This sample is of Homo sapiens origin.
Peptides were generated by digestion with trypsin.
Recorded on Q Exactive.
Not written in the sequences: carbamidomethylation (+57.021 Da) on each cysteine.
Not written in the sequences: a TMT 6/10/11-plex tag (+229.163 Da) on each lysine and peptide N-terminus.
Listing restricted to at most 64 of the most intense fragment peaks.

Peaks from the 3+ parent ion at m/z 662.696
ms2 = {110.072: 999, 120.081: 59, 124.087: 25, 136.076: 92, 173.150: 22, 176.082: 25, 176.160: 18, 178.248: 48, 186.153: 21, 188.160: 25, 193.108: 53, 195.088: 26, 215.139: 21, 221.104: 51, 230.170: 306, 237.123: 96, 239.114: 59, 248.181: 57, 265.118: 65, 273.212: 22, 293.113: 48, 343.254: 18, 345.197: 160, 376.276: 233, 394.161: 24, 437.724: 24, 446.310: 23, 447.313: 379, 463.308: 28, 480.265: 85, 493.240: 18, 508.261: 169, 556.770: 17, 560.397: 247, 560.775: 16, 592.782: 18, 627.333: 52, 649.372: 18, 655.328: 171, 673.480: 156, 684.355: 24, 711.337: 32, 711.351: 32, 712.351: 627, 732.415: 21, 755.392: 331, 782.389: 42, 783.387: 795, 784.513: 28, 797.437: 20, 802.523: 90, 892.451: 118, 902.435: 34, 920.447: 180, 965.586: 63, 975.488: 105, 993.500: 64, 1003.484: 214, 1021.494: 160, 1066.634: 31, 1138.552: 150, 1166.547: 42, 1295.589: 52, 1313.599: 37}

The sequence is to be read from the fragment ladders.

The precursor appears at m/z 662.696 with charge 3+; its neutral mass is 1985.066 Da.

y ions read from the C-terminal end; the starting point is water plus a proton (19.018):
y1 376.276: +357.258 = K(+229.16)
y2 447.313: +71.037 = A
y3 560.397: +113.084 = L/I
y4 673.480: +113.083 = L/I
y5 802.523: +129.043 = E
y6 965.586: +163.063 = Y
y7 1066.634: +101.048 = T
The whole peptide (MH+) lies 919.44 above the last y ion, matching a gap, left open

The b series is read from the N-terminus and starts from a proton (1.007):
b1 345.197: +344.190 = D with the terminal +229.16
b2 508.261: +163.064 = Y
b3 655.328: +147.067 = F
b4 712.351: +57.023 = G
b5 783.387: +71.036 = A
b6 920.447: +137.060 = H
b7 1021.494: +101.047 = T
b9 1313.599: +292.105 = a gap that may be E + Y (this step gives no order)

Calculated mass 1985.066 Da; matched peptide DYFGAHTYELLAK. The steps do not tell L from I, so the letters chosen there are not shown by the ladders.

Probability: 99%
Peak identities: imm(H) (110.072), imm(F) (120.081), imm(Y) (136.076), int(HT-H2O) (221.104), cleaved tag (230.170), int(TY-CO) (237.123), int(HT) (239.114), int(TY) (265.118), int(YE) (293.113), b(1) (345.197), y(1) (376.276), int(TYE) (394.161), y(2) (447.313), a(2) (480.265), b(2) (508.261), y(3) (560.397), b(8)²⁺ (592.782), a(3) (627.333), b(3) (655.328), y(4) (673.480), a(4) (684.355), b(4) (712.351), a(5) (755.392), b(5) (783.387), y(5)-H2O (784.513), y(5) (802.523), a(6) (892.451), b(6)-H2O (902.435), b(6) (920.447), y(6) (965.586), a(7) (993.500), b(7)-H2O (1003.484), b(7) (1021.494), y(7) (1066.634), b(8)-H2O (1166.547), b(9)-H2O (1295.589), b(9) (1313.599)